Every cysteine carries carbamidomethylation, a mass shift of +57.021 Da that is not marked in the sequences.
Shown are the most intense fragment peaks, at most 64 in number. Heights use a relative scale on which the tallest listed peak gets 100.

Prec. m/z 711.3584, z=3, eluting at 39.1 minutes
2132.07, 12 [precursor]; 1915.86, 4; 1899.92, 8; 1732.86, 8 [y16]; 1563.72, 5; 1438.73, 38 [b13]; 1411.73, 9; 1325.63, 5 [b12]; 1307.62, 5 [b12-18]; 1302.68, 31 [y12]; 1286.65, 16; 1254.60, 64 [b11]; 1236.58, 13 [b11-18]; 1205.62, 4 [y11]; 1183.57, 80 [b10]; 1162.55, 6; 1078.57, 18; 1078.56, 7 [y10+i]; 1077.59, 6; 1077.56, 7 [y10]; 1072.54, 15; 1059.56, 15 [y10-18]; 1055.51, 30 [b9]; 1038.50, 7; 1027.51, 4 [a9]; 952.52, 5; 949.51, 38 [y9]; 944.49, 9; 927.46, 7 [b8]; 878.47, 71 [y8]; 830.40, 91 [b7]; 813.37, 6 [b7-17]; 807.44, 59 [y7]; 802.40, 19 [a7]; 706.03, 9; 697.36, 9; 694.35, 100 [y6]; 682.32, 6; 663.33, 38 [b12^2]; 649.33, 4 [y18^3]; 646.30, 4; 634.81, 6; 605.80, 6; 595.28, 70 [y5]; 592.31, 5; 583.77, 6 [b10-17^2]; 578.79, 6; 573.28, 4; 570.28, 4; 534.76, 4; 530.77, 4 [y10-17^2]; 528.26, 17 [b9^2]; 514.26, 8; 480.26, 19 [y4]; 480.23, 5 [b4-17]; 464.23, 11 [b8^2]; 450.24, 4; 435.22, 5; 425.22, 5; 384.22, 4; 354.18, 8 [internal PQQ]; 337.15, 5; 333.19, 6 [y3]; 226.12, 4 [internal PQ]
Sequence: WGRPEGFPQQAALVDFTGR, 99%
Precursor mass error: -3.1 ppm | Intensity explained: 82% | Bond coverage: 12 of 18 | Species: Caulobacter vibrioides | Measured neutral mass: 2131.053 Da | Order not fixed by the main ion series: G2-R3, P4-F7, T17-R19

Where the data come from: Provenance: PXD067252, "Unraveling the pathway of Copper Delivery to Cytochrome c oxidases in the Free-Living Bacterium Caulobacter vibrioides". The analysed material came from Caulobacter vibrioides NA1000. Conditions of this sample: strain: NA1000; material: whole cells. The peptides come from proteins digested with trypsin. Acquisition instrument: timsTOF Pro.